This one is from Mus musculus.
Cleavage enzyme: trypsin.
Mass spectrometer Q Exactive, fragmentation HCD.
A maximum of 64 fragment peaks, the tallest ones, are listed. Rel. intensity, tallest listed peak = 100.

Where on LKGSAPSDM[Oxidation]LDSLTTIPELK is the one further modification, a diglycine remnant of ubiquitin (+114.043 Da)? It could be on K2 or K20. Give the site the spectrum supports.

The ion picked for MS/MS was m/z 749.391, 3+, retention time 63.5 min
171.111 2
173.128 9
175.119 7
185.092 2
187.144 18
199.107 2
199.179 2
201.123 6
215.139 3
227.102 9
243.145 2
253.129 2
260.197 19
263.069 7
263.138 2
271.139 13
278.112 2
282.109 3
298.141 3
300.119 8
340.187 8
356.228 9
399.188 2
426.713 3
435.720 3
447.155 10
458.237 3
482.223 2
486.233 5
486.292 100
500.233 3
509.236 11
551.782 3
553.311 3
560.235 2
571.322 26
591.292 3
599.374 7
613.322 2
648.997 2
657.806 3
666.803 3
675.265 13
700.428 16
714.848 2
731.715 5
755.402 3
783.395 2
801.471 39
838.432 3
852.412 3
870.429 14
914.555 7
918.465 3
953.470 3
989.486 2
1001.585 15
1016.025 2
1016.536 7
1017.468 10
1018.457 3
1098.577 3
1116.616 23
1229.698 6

Judged by y4 at 486.292, b5 at 571.322 and y7 at 801.471, the fit is to K2 and not to K20. K2 bears the modification, and the peptide is LK[GG]GSAPSDM[Oxidation]LDSLTTIPELK.

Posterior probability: 99%
Explained peaks:
260.197,y2
486.292,y4
599.374,y5
700.428,y6
801.471,y7
914.555,y8
1001.585,y9
1116.616,y10
1229.698,y11
838.432,y15++
356.228,b2
571.322,b5
755.402,b7
870.429,b8
435.720,b8++
1017.468,b9
509.236,b9++
666.803,b12++
553.311,b5-H2O
852.412,b8-H2O
426.713,b8-H2O++
953.470,b9-CH4SO
500.233,b9-H2O++
657.806,b12-H2O++
714.848,b13-NH3++
173.128,internal SL-CO
185.092,internal PS
187.144,internal LT-CO
199.107,internal PE-CO
201.123,internal SL
215.139,internal LT
227.102,internal PE
263.069,internal DM[Oxidation]
282.109,internal PSD-H2O
300.119,internal PSD
340.187,internal IPE
447.155,internal PSDM[Oxidation]
458.237,internal K[GG]GSA
560.235,internal PSDM[Oxidation]L
675.265,internal PSDM[Oxidation]LD